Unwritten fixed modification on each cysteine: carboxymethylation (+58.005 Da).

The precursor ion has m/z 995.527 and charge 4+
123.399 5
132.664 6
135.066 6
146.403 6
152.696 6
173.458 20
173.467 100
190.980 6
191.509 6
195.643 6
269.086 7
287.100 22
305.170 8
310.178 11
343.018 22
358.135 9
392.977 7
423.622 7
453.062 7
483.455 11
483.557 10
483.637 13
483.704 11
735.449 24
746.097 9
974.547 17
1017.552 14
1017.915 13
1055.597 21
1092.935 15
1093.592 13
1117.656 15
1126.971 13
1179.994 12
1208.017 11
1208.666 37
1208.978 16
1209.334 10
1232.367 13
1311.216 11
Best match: DGNASGTTLLEALDCILPPTRPTDKPLRLPLQDVYK - 0.60
Observed mass: 3978.079 Da
Ions assigned:
123.399 5 unassigned
132.664 6 unassigned
135.066 6 unassigned
146.403 6 unassigned
152.696 6 unassigned
173.458 20 unassigned
173.467 100 unassigned
190.980 6 unassigned
191.509 6 unassigned
195.643 6 unassigned
269.086 7 b3-H2O+
287.100 22 b3+
305.170 8 unassigned
310.178 11 y2+
343.018 22 unassigned
358.135 9 b4+
392.977 7 unassigned
423.622 7 unassigned
453.062 7 unassigned
483.455 11 unassigned
483.557 10 unassigned
483.637 13 unassigned
483.704 11 unassigned
735.449 24 y12++
746.097 9 unassigned
974.547 17 unassigned
1017.552 14 unassigned
1017.915 13 unassigned
1055.597 21 unassigned
1092.935 15 unassigned
1093.592 13 unassigned
1117.656 15 y19++
1126.971 13 unassigned
1179.994 12 unassigned
1208.017 11 unassigned
1208.666 37 unassigned
1208.978 16 unassigned
1209.334 10 unassigned
1232.367 13 unassigned
1311.216 11 y22++

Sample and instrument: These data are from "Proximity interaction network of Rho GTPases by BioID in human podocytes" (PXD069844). The sample comes from Homo sapiens. BioID proximity labelling in immortalized human podocytes with BirA-tagged RhoA, Rac1 and Cdc42 baits. Baits cover wild-type, nucleotide-free and constitutively active forms to map interactors of each nucleotide state. Sample details: material: immortalized podocytes, streptavidin pulldown; treatment: BioID bait Cdc42; genotype: wild type. Digestion of the proteins employed trypsin. Analysis was carried out on Orbitrap Fusion.